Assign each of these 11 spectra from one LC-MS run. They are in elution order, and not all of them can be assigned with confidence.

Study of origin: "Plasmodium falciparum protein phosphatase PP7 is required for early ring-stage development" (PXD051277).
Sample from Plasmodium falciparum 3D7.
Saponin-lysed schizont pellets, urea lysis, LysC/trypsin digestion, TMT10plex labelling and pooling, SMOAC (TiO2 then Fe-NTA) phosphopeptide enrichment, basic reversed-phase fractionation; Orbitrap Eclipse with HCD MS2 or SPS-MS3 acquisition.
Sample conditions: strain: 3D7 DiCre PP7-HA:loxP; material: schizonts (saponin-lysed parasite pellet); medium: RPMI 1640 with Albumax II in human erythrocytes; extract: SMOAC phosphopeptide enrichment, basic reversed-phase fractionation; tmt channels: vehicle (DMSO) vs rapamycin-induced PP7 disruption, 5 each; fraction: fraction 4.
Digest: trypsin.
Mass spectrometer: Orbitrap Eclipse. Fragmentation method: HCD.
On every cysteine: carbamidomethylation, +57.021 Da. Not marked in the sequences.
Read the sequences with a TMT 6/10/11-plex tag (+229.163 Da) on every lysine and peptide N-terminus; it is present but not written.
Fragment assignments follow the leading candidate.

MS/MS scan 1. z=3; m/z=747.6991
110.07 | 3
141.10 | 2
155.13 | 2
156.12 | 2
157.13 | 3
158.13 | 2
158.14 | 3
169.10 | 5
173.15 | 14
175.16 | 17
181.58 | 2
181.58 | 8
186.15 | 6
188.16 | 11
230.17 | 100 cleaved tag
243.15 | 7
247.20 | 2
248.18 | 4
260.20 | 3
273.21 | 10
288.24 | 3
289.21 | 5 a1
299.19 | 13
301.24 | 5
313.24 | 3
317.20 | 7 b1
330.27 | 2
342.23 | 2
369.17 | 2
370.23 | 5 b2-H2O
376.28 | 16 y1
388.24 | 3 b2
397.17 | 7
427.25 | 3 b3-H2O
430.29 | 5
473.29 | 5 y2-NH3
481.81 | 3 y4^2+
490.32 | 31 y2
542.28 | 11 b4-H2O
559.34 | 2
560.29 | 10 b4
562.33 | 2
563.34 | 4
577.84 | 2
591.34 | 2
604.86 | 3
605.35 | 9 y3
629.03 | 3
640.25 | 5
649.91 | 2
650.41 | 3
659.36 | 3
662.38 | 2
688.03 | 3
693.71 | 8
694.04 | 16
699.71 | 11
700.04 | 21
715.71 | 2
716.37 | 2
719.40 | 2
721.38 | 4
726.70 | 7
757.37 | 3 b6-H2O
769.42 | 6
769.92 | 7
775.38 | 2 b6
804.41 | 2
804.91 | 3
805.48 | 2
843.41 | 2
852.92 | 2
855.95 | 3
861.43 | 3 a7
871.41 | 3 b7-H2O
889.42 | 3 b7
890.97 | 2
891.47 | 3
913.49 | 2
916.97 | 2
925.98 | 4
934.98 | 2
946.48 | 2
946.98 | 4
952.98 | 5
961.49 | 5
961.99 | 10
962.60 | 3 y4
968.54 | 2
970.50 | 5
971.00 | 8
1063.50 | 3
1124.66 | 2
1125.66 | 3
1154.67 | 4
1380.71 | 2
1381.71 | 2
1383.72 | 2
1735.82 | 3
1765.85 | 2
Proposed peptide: SAGDTNNM[+15.9949]Y[+79.9663]KN[+0.9840]NK (confidence 70%)

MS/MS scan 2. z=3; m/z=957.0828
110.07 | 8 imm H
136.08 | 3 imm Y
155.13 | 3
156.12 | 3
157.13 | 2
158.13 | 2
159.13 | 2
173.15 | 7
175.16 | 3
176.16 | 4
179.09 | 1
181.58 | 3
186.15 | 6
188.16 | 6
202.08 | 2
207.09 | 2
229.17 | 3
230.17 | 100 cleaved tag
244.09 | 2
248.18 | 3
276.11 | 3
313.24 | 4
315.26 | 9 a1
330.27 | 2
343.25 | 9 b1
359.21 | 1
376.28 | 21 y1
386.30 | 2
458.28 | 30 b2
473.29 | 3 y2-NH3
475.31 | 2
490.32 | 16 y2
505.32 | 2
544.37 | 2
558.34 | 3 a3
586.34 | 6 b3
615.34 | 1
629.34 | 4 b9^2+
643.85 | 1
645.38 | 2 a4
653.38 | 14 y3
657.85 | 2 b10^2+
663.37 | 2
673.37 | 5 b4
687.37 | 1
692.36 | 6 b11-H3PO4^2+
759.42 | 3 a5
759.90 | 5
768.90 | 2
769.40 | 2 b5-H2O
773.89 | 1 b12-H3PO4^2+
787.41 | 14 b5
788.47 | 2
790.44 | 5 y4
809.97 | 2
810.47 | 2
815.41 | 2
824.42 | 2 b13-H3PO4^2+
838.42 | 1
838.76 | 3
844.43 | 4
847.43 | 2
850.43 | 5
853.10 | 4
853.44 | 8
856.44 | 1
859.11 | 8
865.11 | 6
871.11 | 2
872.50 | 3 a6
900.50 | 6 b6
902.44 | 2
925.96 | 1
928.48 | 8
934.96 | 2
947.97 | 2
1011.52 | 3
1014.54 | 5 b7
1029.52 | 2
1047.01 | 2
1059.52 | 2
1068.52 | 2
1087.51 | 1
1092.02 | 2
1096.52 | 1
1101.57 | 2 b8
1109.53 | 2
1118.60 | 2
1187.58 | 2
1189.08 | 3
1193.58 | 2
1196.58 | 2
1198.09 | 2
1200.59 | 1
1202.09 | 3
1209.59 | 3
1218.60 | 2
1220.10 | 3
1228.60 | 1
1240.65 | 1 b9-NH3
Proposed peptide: LDQSNINSRGS[+79.9663]YTS[+79.9663]S[+79.9663]HYNK (confidence 65%); or LDQSNINSRGS[+79.9663]YT[+79.9663]SS[+79.9663]HYNK (confidence 10%); or LDQSNINSRGS[+79.9663]YT[+79.9663]S[+79.9663]SHYNK (confidence 10%)
Localization is not certain.

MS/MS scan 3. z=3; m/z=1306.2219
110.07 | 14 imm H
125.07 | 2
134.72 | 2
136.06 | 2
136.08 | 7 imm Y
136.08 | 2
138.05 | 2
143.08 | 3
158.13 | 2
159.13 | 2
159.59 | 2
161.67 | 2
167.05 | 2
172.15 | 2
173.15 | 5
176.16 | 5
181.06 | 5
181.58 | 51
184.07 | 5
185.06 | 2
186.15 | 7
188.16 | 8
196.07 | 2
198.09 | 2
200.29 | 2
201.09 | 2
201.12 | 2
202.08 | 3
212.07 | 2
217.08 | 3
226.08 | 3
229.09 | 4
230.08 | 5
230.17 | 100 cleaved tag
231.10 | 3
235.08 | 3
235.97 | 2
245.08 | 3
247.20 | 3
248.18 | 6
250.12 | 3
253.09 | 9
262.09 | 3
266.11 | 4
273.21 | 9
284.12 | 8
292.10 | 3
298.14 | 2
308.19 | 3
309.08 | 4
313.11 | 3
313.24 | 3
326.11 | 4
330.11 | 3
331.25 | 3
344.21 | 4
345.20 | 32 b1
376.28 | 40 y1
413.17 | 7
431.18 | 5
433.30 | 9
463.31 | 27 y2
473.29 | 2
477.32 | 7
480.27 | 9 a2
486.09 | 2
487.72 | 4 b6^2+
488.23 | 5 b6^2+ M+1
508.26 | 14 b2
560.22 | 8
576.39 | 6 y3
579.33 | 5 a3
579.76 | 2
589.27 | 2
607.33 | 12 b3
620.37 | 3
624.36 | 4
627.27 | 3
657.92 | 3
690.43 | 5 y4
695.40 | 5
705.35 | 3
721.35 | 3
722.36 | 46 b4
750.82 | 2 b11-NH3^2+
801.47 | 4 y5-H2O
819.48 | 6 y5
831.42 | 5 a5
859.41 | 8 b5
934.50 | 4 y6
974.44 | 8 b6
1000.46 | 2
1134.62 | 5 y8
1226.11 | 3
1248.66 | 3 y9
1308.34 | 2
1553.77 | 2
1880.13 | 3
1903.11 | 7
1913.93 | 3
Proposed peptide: DYVDHDSNNNNNDNM[+15.9949]NS[+79.9663]TNYNSLDENISK picked at isotope +2 (confidence 35%); or DYVDHDSNNNNNDNM[+15.9949]NST[+79.9663]NYNSLDENISK picked at isotope +2 (confidence 25%); or DYVDHDS[+79.9663]NNNNNDNM[+15.9949]NSTNYNSLDENISK picked at isotope +2 (confidence 20%); or DYVDHDSNNNNNDNM[+15.9949]NSTNY[+79.9663]NSLDENISK picked at isotope +2 (confidence 10%)
Localization is not certain.

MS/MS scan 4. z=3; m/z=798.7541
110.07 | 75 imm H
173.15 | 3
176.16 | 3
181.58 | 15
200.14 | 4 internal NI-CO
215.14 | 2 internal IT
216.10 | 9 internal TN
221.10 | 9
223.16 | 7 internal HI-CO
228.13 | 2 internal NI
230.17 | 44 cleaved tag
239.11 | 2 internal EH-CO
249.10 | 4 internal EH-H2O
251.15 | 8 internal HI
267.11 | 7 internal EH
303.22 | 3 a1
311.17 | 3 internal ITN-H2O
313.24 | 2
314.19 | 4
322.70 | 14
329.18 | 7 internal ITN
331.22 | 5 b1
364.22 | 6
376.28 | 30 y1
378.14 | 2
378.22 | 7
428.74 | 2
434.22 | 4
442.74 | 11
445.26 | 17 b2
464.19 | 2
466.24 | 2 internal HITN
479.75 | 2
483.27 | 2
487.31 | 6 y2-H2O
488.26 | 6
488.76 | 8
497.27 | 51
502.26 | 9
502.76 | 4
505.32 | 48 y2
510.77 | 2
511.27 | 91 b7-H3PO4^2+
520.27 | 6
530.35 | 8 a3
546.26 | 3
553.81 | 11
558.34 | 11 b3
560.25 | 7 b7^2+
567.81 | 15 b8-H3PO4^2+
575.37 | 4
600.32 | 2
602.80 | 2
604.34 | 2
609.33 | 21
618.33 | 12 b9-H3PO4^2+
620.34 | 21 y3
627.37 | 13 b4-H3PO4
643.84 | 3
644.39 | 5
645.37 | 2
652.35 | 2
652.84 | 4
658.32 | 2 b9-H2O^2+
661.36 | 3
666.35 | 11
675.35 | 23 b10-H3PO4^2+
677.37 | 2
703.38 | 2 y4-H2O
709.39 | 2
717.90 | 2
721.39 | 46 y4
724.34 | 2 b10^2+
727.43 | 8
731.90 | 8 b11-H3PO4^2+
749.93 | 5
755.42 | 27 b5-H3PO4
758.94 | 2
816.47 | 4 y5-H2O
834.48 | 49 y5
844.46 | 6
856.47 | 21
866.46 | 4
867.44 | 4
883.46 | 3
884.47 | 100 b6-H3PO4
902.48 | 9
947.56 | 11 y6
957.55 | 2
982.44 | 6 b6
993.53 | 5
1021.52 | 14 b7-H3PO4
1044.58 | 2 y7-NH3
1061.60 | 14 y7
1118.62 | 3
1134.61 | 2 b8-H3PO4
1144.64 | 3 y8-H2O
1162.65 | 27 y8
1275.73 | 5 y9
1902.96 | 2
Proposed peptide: TNIS[+79.9663]QEHITNILTDEK (confidence 90%)

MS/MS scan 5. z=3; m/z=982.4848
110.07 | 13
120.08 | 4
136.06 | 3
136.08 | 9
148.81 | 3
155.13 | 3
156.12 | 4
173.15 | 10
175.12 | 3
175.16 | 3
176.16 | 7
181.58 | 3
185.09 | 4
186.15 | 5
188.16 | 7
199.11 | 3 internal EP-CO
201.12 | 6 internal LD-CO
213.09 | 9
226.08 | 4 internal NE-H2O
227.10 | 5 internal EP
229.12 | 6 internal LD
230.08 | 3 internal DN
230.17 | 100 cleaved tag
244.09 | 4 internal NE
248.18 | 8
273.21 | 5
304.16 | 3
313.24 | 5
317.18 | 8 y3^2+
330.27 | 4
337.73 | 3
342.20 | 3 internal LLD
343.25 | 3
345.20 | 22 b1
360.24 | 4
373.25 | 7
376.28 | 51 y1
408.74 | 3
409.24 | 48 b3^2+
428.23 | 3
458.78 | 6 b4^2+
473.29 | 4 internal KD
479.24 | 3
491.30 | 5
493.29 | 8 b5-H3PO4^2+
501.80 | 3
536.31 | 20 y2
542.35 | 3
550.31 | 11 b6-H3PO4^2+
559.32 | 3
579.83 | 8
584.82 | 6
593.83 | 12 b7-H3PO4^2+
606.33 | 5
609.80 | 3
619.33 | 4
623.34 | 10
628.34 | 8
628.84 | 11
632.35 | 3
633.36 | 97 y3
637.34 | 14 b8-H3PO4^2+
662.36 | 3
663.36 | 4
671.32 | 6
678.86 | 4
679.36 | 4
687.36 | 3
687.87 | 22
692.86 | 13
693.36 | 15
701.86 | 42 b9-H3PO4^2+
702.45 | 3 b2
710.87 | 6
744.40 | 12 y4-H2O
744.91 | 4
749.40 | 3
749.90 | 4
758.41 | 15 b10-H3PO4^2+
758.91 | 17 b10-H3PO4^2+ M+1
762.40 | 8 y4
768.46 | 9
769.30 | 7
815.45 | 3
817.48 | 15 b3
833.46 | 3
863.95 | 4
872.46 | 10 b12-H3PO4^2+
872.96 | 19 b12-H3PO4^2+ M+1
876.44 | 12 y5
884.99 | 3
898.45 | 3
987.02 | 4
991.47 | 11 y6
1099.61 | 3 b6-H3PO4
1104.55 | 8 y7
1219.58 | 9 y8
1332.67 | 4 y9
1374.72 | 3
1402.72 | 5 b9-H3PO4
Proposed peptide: DKDVS[+79.9663]NSSELLDLDNEPCK (confidence 95%)

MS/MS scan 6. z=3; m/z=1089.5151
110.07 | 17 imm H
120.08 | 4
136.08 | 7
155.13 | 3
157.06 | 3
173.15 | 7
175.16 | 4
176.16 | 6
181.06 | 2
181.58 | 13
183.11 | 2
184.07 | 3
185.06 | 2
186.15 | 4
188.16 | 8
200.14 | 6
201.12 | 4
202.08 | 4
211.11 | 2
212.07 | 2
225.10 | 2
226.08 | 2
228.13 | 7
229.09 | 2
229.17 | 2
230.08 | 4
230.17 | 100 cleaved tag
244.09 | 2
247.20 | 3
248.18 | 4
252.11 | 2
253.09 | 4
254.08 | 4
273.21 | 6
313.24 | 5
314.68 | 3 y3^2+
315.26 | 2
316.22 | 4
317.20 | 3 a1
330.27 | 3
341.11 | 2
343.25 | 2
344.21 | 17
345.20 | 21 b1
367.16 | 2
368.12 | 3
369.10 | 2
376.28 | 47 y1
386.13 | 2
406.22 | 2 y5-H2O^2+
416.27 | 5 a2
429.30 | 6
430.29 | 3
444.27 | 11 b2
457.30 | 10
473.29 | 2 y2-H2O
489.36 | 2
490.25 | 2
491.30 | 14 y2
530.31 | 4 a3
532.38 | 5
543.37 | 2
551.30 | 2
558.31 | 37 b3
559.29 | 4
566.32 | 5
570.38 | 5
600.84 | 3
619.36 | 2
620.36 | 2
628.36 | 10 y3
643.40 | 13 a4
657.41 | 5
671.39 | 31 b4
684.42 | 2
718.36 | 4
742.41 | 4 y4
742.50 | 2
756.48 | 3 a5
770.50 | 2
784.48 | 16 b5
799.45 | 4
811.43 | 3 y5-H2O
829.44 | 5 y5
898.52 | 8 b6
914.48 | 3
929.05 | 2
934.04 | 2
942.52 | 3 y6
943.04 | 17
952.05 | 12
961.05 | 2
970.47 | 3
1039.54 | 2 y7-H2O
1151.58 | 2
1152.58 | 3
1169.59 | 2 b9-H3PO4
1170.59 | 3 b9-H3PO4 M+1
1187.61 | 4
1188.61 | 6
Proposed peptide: DVNLINSS[+79.9663]DINLEDNNEDISNHDK picked at isotope +1 (confidence 40%); or DVNLINS[+79.9663]SDINLEDNNEDISNHDK picked at isotope +1 (confidence 35%); or DVNLINSSDINLEDNNEDIS[+79.9663]NHDK picked at isotope +1 (confidence 20%)
Localization is not certain.

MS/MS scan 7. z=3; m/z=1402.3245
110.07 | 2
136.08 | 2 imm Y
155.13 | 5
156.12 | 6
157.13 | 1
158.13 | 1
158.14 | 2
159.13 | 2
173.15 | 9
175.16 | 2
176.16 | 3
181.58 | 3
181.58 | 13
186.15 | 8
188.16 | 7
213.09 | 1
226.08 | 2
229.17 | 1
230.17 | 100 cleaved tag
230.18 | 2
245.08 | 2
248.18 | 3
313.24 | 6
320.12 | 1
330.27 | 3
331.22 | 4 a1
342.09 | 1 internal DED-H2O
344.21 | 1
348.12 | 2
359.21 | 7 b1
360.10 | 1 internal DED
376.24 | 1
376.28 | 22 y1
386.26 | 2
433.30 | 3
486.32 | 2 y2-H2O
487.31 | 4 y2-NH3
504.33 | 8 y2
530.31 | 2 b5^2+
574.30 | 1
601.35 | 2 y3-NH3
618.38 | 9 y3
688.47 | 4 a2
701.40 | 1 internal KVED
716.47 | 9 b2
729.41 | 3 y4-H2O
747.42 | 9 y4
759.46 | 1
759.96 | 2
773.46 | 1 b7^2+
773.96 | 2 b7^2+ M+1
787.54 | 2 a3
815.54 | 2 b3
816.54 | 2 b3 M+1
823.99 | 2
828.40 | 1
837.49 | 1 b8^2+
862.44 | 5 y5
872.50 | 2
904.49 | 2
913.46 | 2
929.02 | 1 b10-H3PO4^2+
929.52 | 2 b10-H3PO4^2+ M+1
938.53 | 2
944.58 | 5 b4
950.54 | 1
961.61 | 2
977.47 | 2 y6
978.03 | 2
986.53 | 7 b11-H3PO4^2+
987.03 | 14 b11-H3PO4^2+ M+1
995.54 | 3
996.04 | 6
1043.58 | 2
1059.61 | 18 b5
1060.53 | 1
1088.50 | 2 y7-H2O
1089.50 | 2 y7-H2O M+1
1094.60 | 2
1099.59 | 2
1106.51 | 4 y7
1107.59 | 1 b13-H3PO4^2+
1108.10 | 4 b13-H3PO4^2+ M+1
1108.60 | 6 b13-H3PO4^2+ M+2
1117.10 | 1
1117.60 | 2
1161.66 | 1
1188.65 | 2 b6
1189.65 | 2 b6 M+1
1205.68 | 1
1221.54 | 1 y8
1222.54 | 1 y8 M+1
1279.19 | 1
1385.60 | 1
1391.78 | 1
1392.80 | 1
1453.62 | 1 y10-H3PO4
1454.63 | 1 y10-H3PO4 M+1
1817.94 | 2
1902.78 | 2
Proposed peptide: EKVEDEKQS[+79.9663]NDIEILDS[+79.9663]YDEDDENQK picked at isotope +1 (confidence 90%); or EKVEDEKQS[+79.9663]NDIEILDSY[+79.9663]DEDDENQK picked at isotope +1 (confidence 10%)
Localization is not certain.

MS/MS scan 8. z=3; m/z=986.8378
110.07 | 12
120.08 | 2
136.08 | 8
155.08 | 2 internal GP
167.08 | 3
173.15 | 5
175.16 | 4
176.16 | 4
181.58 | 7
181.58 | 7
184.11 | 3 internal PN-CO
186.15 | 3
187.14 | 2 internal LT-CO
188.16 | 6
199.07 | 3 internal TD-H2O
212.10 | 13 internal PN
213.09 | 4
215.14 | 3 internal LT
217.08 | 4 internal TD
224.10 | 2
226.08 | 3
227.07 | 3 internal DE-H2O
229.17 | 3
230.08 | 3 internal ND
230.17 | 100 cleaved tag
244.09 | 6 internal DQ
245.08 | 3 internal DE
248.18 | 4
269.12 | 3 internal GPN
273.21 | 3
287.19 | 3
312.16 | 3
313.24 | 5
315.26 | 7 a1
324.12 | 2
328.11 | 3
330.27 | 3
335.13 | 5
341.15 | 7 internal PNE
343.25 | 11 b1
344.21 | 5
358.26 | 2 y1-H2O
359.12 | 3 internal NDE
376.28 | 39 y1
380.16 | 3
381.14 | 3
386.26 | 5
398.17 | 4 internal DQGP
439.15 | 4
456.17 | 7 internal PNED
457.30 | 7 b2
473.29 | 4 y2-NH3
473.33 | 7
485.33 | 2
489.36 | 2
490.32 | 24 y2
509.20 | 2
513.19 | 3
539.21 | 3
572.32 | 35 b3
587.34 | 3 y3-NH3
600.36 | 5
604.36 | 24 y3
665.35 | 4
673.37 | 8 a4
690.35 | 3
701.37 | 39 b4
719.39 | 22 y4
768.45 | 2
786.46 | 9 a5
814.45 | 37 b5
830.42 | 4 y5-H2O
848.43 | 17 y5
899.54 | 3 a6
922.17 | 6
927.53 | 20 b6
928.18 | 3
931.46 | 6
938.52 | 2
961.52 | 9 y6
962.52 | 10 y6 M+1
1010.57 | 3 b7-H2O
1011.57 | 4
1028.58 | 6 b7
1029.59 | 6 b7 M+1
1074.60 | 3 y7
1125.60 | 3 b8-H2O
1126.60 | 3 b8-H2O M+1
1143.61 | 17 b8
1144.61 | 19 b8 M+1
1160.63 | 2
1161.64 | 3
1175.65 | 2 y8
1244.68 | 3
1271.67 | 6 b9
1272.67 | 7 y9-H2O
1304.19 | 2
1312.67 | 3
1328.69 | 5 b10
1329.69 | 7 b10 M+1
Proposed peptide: INDELLTDQGPNEDTLLEN[+0.9840]NNK (confidence 99%)

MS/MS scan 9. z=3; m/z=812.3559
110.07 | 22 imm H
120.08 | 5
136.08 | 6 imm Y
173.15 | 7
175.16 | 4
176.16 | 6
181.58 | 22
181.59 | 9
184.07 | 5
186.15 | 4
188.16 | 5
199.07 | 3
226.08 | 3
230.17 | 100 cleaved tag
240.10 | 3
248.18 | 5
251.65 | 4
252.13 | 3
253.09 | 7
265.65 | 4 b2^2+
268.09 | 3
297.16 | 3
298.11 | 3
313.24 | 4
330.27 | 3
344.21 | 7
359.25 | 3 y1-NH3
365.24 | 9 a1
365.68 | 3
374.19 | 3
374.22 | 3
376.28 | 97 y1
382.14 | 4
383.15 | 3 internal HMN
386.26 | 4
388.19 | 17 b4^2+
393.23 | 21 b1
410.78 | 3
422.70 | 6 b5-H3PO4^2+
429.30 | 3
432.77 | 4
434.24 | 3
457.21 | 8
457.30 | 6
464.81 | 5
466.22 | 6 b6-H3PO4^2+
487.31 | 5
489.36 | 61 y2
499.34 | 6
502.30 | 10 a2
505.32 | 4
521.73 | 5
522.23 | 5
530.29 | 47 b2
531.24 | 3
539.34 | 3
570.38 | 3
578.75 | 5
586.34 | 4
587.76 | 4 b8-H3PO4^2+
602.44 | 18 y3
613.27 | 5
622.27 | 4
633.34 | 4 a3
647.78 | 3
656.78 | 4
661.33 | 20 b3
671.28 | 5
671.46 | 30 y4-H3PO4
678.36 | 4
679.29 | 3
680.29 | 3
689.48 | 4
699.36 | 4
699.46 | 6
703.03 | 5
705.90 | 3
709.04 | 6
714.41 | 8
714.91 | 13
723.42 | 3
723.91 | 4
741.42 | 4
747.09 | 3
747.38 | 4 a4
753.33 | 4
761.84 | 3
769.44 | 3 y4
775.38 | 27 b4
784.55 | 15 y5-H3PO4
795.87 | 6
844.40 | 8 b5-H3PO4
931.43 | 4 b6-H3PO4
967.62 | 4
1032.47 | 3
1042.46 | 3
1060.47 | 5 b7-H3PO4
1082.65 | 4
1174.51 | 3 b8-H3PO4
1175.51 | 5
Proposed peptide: YHMNS[+79.9663]SENS[+79.9663]NLS[+79.9663]LLK (confidence 90%); or YHMNSS[+79.9663]ENS[+79.9663]NLS[+79.9663]LLK (confidence 10%)
Localization is not certain.

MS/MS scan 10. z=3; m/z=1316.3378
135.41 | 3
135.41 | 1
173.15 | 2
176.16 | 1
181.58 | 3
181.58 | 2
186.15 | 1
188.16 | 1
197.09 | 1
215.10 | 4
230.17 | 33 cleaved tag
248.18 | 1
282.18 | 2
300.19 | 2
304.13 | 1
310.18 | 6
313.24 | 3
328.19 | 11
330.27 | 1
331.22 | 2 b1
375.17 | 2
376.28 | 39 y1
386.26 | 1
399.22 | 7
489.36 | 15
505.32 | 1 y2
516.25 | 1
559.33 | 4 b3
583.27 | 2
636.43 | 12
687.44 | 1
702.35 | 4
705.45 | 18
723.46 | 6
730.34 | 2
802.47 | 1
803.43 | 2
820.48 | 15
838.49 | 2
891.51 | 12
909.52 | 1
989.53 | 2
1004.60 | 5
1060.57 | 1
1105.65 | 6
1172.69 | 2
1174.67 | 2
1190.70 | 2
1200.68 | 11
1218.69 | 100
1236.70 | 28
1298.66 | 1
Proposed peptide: TIDITNLSGTKEEEEIIDSLS[+79.9663]ENEIEEK picked at isotope +1 (confidence 15%); or TIDIT[+79.9663]NLSGTKEEEEIIDSLSENEIEEK picked at isotope +1 (confidence 15%); or TIDITNLSGTKEEEEIIDS[+79.9663]LSENEIEEK picked at isotope +1 (confidence 10%); or TIDITNLS[+79.9663]GTKEEEEIIDSLSENEIEEK picked at isotope +1 (confidence 10%)
Localization is not certain.

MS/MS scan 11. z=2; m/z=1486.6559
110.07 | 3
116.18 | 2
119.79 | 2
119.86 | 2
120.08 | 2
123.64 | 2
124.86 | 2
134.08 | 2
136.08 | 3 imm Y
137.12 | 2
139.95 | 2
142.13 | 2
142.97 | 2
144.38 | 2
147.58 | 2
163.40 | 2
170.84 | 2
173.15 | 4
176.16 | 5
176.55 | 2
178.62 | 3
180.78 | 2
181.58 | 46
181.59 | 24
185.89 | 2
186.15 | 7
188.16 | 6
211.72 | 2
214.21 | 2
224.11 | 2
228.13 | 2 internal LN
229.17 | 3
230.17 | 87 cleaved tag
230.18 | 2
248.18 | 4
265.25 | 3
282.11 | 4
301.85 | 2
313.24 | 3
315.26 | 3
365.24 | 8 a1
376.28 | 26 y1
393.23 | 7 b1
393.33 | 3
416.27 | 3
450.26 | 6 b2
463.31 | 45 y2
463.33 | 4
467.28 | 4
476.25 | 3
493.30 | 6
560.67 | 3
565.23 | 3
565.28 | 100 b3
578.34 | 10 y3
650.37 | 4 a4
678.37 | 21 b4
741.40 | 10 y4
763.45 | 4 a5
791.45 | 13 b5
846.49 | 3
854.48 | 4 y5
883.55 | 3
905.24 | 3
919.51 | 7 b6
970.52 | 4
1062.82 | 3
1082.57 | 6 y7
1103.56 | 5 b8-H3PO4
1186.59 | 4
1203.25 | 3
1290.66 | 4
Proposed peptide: YGDIIQS[+79.9663]DT[+79.9663]ES[+79.9663]VLNNIYDSK (confidence 95%)